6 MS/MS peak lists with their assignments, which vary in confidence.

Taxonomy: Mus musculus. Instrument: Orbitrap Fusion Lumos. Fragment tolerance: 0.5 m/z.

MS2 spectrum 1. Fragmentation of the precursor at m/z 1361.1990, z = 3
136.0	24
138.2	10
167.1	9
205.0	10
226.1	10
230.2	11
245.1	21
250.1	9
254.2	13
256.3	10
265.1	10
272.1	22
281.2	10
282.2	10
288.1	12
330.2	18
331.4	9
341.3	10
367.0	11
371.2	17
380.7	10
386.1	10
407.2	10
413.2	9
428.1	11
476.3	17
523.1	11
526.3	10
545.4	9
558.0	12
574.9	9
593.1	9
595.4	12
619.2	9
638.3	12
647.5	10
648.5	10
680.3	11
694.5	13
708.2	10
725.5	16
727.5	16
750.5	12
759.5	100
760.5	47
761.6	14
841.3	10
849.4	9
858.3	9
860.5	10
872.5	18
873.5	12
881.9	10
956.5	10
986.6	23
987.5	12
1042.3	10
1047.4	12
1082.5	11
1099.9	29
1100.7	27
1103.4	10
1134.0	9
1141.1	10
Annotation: nothing assigned
Best candidate: not identified

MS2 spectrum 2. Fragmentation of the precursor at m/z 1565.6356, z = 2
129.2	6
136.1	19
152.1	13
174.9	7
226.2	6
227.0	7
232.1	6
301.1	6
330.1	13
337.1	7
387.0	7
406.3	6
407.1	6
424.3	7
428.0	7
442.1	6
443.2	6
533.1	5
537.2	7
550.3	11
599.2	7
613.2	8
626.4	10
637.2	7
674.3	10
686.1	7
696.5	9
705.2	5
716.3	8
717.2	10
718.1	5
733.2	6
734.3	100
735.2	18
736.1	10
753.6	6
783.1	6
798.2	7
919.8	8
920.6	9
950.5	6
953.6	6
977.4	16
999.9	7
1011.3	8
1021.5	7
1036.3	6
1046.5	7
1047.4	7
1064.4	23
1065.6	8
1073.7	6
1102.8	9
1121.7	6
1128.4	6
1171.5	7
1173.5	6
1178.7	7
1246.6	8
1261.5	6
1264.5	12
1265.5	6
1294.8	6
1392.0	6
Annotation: nothing assigned
Best candidate: no reliable match

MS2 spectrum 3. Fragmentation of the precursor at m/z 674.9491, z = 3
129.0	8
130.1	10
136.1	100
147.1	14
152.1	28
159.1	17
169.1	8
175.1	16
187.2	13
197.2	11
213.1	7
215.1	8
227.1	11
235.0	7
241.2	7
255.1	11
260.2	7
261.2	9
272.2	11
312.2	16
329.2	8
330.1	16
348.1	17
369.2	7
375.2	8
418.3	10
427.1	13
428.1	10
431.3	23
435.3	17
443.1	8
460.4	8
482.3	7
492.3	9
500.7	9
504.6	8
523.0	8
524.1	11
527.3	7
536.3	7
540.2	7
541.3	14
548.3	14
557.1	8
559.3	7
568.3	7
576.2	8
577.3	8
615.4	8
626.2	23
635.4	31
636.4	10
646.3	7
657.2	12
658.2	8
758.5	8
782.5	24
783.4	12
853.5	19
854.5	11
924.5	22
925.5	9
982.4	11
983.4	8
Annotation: y_1 175.1, y_2 272.2, y_3 435.3, y_4 548.3, y_5 635.4, y_6 782.5, y_7 853.5, y_8 924.5, b_2 159.1, b_4^2+ 197.2, b_9^2+ 500.7, y_3-NH3 418.3, b_4-H2O 375.2, b_10-H2O^2+ 541.3, imm. Y 136.1, y_5 M+1 636.4, y_6 M+1 783.4, y_7 M+1 854.5, y_8 M+1 925.5
Best candidate: ASPHS[+79.9663]S[+79.9663]GESVAAFSLYPR
How sure: 0.25
Next best: AS[+79.9663]PHS[+79.9663]SGESVAAFSLYPR, 0.20; ASPHS[+79.9663]SGES[+79.9663]VAAFSLYPR, 0.15; AS[+79.9663]PHSS[+79.9663]GESVAAFSLYPR, 0.15; another sequence or form, 0.25
Localization is not certain.

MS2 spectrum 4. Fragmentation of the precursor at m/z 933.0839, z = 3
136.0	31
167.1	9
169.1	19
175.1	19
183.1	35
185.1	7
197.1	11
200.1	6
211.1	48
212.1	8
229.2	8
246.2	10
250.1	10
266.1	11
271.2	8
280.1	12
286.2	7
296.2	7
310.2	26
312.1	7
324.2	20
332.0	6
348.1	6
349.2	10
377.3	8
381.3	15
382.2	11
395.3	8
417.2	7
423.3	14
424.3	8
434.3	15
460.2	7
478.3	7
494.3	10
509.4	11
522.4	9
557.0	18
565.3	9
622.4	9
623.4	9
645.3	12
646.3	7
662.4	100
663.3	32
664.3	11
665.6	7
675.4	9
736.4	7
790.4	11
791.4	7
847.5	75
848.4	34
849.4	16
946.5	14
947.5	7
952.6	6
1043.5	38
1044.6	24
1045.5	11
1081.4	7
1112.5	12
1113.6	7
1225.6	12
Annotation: y_1 175.1, y_2 246.2, y_3 377.3, y_4 434.3, y_5 565.3, y_6 662.4, y_7 790.4, y_8 847.5, y_9 946.5, y_10 1043.5, y_10^2+ 522.4, b_2 211.1, b_3 324.2, b_4 423.3, b_5 494.3, b_6 622.4, b_7 736.4, b_9 952.6, y_2-NH3 229.2, y_4-NH3 417.2, y_6-NH3 645.3, y_11-H3PO4 1112.5, y_11-H3PO4^2+ 557.0, y_12-H3PO4 1225.6, a_2 183.1, a_3 296.2, y_6 M+1 663.3, y_7 M+1 791.4, y_8 M+1 848.4, y_9 M+1 947.5, y_10 M+1 1044.6, y_11-H3PO4 M+1 1113.6
Best candidate: IPIVAQNSEEES[+79.9663]PLS[+79.9663]PVGQPMGMAR
How sure: 0.98
Formula: C112H187N31O44P2S2 | Precursor error: +1.2 ppm | Matched intensity: 66%

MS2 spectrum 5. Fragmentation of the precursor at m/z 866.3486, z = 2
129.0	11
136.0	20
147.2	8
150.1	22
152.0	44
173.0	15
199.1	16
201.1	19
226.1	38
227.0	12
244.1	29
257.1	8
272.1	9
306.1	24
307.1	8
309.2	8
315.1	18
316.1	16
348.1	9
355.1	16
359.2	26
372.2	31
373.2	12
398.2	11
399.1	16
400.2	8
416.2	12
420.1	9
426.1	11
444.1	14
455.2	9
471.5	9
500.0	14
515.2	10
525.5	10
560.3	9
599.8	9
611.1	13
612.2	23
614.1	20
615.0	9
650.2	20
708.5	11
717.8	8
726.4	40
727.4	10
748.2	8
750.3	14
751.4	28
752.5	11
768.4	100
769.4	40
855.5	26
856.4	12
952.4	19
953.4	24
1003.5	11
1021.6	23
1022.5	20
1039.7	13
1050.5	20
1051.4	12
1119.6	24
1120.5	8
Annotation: y_1 147.2, y_3 372.2, y_6 769.4, y_7 856.4, y_8 953.4, b_2 201.1, b_3 316.1, b_5 444.1, b_6 515.2, b_7 612.2, b_11 1050.5, y_2-H2O 257.1, y_4-H3PO4 455.2, y_6-H2O 751.4, y_8-H3PO4 855.5, y_10-H3PO4 1119.6, y_14-H3PO4^2+ 717.8, b_4-H2O 355.1, b_5-H2O 426.1, b_11-H3PO4 952.4, a_2 173.0, a_5 416.2, y_6-H2O M+1 752.5, b_11 M+1 1051.4
Best candidate: AEDGAAPS[+79.9663]PSSET[+79.9663]PKK
How sure: 0.90
Next best: AEDGAAPS[+79.9663]PSS[+79.9663]ETPKK, 0.05
Localization is not certain.
Formula: C65H108N18O33P2 | Precursor error: +1.4 ppm | Matched intensity: 37%

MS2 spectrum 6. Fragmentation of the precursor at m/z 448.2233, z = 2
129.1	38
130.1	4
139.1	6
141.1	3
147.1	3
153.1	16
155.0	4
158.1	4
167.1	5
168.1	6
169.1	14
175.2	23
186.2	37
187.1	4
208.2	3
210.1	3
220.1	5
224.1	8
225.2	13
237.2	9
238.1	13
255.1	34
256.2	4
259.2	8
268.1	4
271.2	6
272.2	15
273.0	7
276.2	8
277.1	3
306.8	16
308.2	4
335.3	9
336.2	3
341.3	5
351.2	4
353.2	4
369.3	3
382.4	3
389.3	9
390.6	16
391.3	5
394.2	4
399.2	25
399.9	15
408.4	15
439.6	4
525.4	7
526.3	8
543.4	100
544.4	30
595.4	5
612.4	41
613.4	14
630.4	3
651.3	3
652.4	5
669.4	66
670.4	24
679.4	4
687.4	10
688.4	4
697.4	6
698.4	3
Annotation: y_1 175.2, y_2 276.2, y_3 389.3, y_5 543.4, y_5^2+ 272.2, b_2 186.2, b_3 353.2, y_2-NH3 259.2, y_5-H2O 525.4, y_5-NH3 526.3, y_6-H3PO4 612.4, y_6-H3PO4^2+ 306.8, y_7-H3PO4 669.4, b_2-H2O 168.1, b_2-NH3 169.1, b_3-H3PO4 255.1, y_7-H3PO4^2+ or b_3-H2O 335.3, precursor-H3PO4^2+ 399.2, y_5 M+1 544.4, y_6-H3PO4 M+1 613.4, y_7-H3PO4 M+1 670.4
Best candidate: KGS[+79.9663]PGLTR
How sure: 0.99
Formula: C34H63N12O14P | Precursor error: -0.4 ppm | Matched intensity: 63%